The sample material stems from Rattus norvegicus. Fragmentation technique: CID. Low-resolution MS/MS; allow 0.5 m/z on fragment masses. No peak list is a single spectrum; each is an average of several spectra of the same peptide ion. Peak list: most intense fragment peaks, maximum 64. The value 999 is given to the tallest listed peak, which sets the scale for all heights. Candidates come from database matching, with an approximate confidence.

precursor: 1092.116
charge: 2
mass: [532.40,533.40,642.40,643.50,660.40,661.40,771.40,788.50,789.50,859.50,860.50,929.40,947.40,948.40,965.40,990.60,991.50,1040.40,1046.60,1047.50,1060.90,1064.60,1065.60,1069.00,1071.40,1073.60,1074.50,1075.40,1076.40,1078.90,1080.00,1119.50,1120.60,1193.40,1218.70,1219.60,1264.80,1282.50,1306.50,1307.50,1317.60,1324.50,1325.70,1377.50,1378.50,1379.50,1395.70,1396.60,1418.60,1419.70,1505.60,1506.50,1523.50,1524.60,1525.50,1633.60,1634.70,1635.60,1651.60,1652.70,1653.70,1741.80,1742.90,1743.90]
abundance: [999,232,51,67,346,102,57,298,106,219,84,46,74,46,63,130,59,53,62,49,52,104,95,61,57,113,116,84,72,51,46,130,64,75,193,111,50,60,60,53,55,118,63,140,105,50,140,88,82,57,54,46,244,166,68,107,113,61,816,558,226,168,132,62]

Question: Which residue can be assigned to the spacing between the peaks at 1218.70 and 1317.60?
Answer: Between the peaks lies a gap of 98.90, matching valine (V), for which the residue mass is 99.07.

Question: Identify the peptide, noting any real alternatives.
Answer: TINIPLLTVVEMAQQPFLR, 0.99

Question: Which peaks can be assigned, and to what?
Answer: 532.40: y4, 660.40: y5, 788.50: y6, 859.50: y7, 990.60: y8, 1119.50: y9, 1218.70: y10, 1317.60: y11, 1418.60: y12, 1741.80: y15, 965.40: b9, 1064.60: b10, 1324.50: b12, 1395.70: b13, 1651.60: b15, 642.40: y5-H2O, 771.40: y6-NH3, 1046.60: b10-H2O, 533.40: y4 isotope, 661.40: y5 isotope, 789.50: y6 isotope, 860.50: y7 isotope, 991.50: y8 isotope, 1120.60: y9 isotope, 1219.60: y10 isotope, 1325.70: b12 isotope, 1396.60: b13 isotope, 1419.70: y12 isotope, 1652.70: b15 isotope, 1742.90: y15 isotope